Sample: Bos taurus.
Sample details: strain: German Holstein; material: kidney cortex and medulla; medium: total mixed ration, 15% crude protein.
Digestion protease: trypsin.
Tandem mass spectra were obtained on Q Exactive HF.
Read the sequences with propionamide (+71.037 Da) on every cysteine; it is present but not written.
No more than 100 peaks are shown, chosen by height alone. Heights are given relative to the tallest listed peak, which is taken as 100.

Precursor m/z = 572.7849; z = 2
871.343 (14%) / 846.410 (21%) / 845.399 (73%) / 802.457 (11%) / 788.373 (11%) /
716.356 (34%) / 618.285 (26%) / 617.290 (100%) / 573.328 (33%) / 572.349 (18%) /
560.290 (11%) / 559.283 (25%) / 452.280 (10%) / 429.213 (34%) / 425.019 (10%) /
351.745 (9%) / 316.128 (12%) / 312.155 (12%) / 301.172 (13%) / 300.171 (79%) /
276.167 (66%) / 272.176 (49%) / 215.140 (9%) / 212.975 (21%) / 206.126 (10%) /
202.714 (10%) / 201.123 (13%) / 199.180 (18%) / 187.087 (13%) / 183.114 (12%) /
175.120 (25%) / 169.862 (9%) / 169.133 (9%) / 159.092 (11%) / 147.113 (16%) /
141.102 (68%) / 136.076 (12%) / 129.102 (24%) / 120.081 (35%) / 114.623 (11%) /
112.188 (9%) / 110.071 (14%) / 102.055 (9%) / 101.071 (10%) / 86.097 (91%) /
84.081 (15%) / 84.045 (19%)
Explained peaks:
175.12 → y1
276.17 → y2
617.29 → y5
716.36 → y6
845.40 → y7
300.17 → b2
429.21 → b3
272.18 → a2
316.13 → int WE
84.05 → imm(E-H2O)
86.10 → imm(L/I)
102.06 → imm(E)
159.09 → imm(W)
301.17 → b2 isotope
846.41 → y7 isotope
Interpretation: LWEVPEDTR - 99%
Molecular formula: C51H77N13O17
Share of listed intensity explained: 55%
Bond coverage: 5 of 8
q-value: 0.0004
Protein: Cadherin-related family member 5 (CDHR5, A7E2Z4)
Position in protein: 123-131
Precursor neutral mass: 1143.555 Da
Order taken from the database: L1-W2, P5-D7